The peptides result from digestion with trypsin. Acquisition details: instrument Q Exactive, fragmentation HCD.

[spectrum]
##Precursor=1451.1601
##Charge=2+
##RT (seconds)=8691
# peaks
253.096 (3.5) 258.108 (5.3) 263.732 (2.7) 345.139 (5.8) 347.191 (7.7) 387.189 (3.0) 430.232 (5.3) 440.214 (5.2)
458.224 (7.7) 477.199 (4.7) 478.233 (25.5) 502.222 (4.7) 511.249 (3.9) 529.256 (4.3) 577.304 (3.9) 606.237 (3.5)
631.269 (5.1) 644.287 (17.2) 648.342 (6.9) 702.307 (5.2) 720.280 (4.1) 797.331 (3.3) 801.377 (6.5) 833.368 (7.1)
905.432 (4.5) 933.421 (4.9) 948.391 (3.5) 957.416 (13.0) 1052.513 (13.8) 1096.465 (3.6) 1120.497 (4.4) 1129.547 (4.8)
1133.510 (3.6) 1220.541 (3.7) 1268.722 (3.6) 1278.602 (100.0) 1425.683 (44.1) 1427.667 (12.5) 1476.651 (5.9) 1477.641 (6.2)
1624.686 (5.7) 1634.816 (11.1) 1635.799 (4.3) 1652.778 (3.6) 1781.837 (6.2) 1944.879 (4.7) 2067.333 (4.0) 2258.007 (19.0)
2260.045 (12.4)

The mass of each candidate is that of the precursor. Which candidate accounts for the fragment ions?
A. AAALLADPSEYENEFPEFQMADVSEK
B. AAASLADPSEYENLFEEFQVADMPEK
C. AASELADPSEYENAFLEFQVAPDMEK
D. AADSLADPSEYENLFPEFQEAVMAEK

AADSLADPSEYENLFPEFQEAVMAEK, choice D. Matched b and y ions by option: 1 for A, 0 for B, 0 for C and 20 for D.

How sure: 0.99
What each peak is: 258.108 -> b3, 345.139 -> b4, 347.191 -> y3, 387.189 -> internal ADSL, 430.232 -> a5, 440.214 -> b5-H2O, 458.224 -> b5, 477.199 -> internal PSEY, 478.233 -> y4, 511.249 -> b6-H2O, 529.256 -> b6, 577.304 -> y5, 606.237 -> internal PSEYE, 631.269 -> internal PEFQE, 644.287 -> b7, 648.342 -> y6, 702.307 -> internal PEFQEA, 720.280 -> internal PSEYEN, 905.432 -> y8, 957.416 -> b10, 1052.513 -> y9, 1120.497 -> b11, 1278.602 -> y11, 1425.683 -> y12, 1476.651 -> b14, 1477.641 -> b14 iso1, 1634.816 -> y14-H2O, 1635.799 -> y14-NH3, 1652.778 -> y14, 1781.837 -> y15, 1944.879 -> y16, 2258.007 -> y19